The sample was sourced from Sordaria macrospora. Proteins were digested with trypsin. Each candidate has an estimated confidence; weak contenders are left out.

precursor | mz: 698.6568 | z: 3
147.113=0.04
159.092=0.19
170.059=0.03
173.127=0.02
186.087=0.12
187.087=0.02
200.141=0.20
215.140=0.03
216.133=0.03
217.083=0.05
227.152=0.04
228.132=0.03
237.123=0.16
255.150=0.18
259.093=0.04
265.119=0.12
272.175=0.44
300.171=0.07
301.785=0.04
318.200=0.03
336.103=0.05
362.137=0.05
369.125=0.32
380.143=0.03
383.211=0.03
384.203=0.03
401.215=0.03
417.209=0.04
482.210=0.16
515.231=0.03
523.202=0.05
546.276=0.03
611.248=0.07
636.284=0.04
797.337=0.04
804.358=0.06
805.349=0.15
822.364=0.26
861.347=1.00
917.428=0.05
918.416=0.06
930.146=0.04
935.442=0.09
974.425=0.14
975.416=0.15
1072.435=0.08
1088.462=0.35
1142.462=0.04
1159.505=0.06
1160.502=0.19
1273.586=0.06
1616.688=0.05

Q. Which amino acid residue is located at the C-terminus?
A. Residue: lysine (K).

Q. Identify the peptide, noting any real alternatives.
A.
  WLTYEELANLYSELC(+119.00)K	0.90

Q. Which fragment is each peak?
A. 147.113 = y1; 159.092 = imm. W; 186.087 = internal-AN; 200.141 = internal-NL-28; 215.140 = internal-LT; 217.083 = internal-SE; 228.132 = internal-NL; 237.123 = internal-TY-28; 259.093 = internal-EE; 265.119 = internal-TY; 272.175 = a2; 300.171 = b2; 336.103 = internal-LC(+119.00); 369.125 = y2; 380.143 = internal-YSE; 383.211 = b3-18; 401.215 = b3; 482.210 = y3; 523.202 = internal-TYEE; 546.276 = b4-18; 611.248 = y4; 804.358 = b6-18; 822.364 = b6; 861.347 = y6; 917.428 = b7-18; 935.442 = b7; 974.425 = y7; 1088.462 = y8; 1159.505 = y9

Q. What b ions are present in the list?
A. b2, b3, b6 and b7.